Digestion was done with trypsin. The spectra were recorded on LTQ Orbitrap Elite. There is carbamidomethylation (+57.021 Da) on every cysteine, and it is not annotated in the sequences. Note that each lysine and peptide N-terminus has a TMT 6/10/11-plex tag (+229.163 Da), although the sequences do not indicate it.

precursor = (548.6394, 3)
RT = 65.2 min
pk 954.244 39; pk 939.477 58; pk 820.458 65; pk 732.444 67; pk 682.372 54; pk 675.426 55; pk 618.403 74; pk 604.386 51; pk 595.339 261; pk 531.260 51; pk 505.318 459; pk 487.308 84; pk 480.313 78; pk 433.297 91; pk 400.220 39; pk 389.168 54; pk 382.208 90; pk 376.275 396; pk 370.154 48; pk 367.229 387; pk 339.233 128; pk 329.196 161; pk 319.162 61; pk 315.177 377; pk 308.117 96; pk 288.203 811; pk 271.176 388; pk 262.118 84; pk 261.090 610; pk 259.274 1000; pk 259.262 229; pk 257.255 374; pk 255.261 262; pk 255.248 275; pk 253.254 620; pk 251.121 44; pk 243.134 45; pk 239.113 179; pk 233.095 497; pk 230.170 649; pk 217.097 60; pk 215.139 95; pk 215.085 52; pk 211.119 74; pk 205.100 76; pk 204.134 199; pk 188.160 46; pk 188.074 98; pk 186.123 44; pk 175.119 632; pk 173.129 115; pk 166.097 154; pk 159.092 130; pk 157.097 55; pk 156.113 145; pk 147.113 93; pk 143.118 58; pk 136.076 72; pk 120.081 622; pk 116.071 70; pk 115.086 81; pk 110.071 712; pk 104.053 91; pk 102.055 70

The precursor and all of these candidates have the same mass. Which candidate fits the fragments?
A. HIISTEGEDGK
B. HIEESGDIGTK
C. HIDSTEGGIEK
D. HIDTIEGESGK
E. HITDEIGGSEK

Option C, HIDSTEGGIEK. The matched b and y ions number 4 for A, 3 for B, 9 for C, 5 for D and 4 for E.

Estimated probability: 0.99
Peak identities: 376.275 is y1 +K, 505.318 is y2 +E, 618.403 is y3 +I, 675.426 is y4 +G, 732.444 is y5 +G, 367.229 is b1 +H, 480.313 is b2 +I, 595.339 is b3 +D, 682.372 is b4 +S, 487.308 is y2-H2O, 339.233 is a1, 102.055 is imm(E), 110.071 is imm(H), 230.170 is whole tag